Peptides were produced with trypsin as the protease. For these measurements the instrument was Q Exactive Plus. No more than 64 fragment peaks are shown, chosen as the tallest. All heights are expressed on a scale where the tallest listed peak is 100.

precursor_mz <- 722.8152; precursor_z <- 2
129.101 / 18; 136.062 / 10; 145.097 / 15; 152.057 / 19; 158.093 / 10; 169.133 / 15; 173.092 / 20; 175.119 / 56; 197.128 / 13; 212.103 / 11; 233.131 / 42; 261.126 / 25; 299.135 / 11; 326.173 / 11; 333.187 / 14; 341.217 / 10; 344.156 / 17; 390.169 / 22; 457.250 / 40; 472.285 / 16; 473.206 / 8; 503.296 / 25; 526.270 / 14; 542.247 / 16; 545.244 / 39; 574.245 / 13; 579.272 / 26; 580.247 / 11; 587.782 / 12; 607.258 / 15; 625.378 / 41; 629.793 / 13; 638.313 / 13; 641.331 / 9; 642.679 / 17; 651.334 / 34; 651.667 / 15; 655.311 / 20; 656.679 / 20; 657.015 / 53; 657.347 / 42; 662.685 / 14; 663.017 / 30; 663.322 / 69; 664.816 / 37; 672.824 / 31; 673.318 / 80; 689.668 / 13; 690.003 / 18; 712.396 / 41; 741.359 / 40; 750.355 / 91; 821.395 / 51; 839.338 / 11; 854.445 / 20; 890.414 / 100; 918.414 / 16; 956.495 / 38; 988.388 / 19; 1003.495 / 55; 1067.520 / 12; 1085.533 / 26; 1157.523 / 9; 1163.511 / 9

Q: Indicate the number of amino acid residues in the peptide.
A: It contains 14 residues.

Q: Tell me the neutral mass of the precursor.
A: 1443.616 Da [(m/z − 1.00728) × 2].

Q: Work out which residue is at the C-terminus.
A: Arginine, R.

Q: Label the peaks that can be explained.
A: [(145.097, "a2"), (158.093, "y1-NH3"), (173.092, "b2"), (175.119, "y1"), (212.103, "b3-H2O"), (344.156, "b4"), (503.296, "y5"), (587.782, "y12-H3PO4^2"), (638.313, "y13-H3PO4^2"), (663.322, "y6"), (750.355, "y7"), (821.395, "y8"), (890.414, "y9-H3PO4"), (988.388, "y9"), (1003.495, "y10-H3PO4")]

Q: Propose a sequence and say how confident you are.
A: ATGNLS(ph)ASC(cam)GSALR
Match probability: 99%

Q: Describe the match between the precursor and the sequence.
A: A theoretical m/z of 722.8161 puts the error at -1.3 ppm.